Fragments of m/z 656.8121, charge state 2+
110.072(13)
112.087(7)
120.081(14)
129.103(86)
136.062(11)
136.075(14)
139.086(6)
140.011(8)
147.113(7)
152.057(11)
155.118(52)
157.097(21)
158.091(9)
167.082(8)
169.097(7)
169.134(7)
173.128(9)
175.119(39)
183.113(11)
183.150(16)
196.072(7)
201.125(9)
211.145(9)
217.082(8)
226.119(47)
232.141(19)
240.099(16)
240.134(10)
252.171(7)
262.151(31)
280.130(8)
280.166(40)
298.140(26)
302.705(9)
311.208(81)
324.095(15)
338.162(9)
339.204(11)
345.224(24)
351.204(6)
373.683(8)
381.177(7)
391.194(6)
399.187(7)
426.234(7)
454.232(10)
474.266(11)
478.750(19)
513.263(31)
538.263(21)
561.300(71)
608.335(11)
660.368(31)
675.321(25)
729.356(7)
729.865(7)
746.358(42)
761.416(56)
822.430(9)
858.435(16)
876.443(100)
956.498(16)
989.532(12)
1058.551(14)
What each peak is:
- 175.119: y_1
- 232.141: y_2
- 345.224: y_3
- 474.266: y_4
- 561.300: y_5
- 660.368: y_6
- 761.416: y_7
- 876.443: y_8
- 989.532: y_9
- 157.097: b_2
- 324.095: b_3
- 158.091: y_1-NH3
- 858.435: y_8-H2O
- 1058.551: y_10-H3PO4
- 139.086: b_2-H2O
- 226.119: b_3-H3PO4
- 339.204: b_4-H3PO4
- 454.232: b_5-H3PO4
- 129.103: a_2
- 173.128: TV-CO internal
- 183.113: TV-H2O internal
- 201.125: TV internal
- 217.082: DT internal
- 112.087: imm. R-NH3
Potential peptides: {"GVS[Phospho]IDTVSELGR": "99%"}
PTMs: phosphorylation on S3; Chemical formula: C51H90N15O23P; Precursor error: +1.9 ppm; Bond coverage: 10 of 11; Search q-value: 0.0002; Protein match: Myb-like domain-containing protein (NCU01991, Q7SFP0); Observed mass: 1311.610 Da

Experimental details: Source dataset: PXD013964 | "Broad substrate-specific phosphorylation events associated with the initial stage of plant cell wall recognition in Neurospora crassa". Species of origin: Neurospora crassa. Conditions of this sample: strain: FGSC 2489; genotype: wild type; medium: Vogel's salts, pre-grown on 2% sucrose; treatment: glucomannodextrins; dose: 2 mM; time: 2 minute; extract: IMAC phosphopeptide enrichment. The proteins underwent trypsin digestion. Acquired on Q Exactive.